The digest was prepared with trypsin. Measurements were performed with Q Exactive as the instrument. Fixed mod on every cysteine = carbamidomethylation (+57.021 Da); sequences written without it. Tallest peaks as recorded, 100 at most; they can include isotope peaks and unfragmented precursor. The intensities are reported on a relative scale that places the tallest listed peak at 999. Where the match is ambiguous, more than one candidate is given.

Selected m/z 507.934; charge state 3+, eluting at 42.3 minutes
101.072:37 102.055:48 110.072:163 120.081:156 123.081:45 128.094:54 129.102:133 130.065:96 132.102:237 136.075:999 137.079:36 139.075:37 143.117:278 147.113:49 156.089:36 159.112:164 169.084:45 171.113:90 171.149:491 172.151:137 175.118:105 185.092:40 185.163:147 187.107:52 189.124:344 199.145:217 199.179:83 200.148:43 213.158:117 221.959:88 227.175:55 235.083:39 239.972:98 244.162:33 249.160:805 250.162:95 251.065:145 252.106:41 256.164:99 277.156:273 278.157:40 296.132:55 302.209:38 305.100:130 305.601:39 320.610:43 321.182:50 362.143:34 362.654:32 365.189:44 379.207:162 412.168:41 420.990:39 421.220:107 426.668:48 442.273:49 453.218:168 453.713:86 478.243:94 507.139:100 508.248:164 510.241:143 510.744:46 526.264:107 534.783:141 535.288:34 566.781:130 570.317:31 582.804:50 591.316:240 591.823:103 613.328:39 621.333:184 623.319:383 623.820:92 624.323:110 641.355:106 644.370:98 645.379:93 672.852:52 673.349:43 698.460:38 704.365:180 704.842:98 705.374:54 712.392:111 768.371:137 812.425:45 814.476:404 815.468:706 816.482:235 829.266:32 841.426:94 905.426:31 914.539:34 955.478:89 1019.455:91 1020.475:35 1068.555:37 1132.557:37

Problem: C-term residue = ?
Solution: It is arginine (R).

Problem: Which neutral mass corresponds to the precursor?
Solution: The value is 1520.780 Da, the product of (m/z − 1.00728) and 3.

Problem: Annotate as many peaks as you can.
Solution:
102.055,immonium E
110.072,immonium H
120.081,immonium F
136.075,immonium Y
137.079,immonium Y M+1
175.118,y1
249.160,a2
250.162,a2 M+1
277.156,b2
278.157,b2 M+1
365.189,internal LNH
379.207,y3
421.220,y7-CH4SO 2+
453.218,y7 2+
510.241,y8 2+
510.744,y8 2+ M+1
534.783,y9-CH4SO 2+
535.288,y9-CH4SO 2+ M+1
566.781,y9 2+
621.333,y5
623.319,y10 2+
623.820,y10 2+ M+1
624.323,y10 2+ M+2
672.852,y11-CH4SO 2+
673.349,y11-CH4SO 2+ M+1
704.365,y6-CH4SO
704.842,y11 2+
705.374,y6-CH4SO M+1
768.371,y6
841.426,y7-CH4SO
905.426,y7
1019.455,y8
1068.555,y9-CH4SO
1132.557,y9

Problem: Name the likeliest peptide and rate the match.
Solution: LYILNHM[Oxidation]LEGFR (99%)

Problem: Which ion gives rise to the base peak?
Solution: The signal at m/z 136.075 is annotated immonium Y: the immonium ion of tyrosine.

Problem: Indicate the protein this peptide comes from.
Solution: Oligopeptidase PepF (pepF, O31605), residues 509 to 520.